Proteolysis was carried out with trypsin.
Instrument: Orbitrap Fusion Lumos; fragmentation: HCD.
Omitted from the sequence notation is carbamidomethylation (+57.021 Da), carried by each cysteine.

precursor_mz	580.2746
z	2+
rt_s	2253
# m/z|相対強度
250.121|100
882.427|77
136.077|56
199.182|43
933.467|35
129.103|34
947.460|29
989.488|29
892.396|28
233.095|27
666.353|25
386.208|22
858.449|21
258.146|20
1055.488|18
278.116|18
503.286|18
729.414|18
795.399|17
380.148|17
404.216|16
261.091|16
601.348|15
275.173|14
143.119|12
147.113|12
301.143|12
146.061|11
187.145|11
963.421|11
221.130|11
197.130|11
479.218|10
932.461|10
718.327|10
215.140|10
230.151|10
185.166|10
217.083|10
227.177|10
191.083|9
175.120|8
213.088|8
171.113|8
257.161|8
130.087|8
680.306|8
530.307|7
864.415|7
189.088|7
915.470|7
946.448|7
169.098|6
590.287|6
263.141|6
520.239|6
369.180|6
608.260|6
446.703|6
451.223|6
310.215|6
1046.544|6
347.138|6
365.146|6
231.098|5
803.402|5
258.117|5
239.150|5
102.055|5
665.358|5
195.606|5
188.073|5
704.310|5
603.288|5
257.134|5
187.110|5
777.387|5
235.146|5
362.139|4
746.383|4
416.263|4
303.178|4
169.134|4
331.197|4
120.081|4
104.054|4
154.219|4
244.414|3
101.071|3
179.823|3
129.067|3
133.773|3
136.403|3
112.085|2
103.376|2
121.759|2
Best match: NYSEYVEQK [0.99]
Calculated mass: 1158.5193 Da
Precursor mass error: +13.2 ppm
Share of listed intensity explained: 44%
Bond coverage: 7 of 8
Interpreted peaks: 101.071 (imm Q) | 102.055 (imm E) | 129.103 (y(1)-H2O) | 130.087 (y(1)-NH3) | 136.077 (imm Y) | 147.113 (y(1)) | 250.121 (a(2)) | 257.161 (y(2)-H2O) | 258.146 (y(2)-NH3) | 261.091 (b(2)-NH3) | 275.173 (y(2)) | 278.116 (b(2)) | 347.138 (b(3)-H2O) | 362.139 (internal YSE-H2O) | 365.146 (b(3)) | 380.148 (internal YSE) | 386.208 (y(3)-H2O) | 404.216 (y(3)) | 479.218 (internal SEYV) | 503.286 (y(4)) | 666.353 (y(5)) | 777.387 (y(6)-H2O) | 795.399 (y(6)) | 864.415 (y(7)-H2O) | 882.427 (y(7))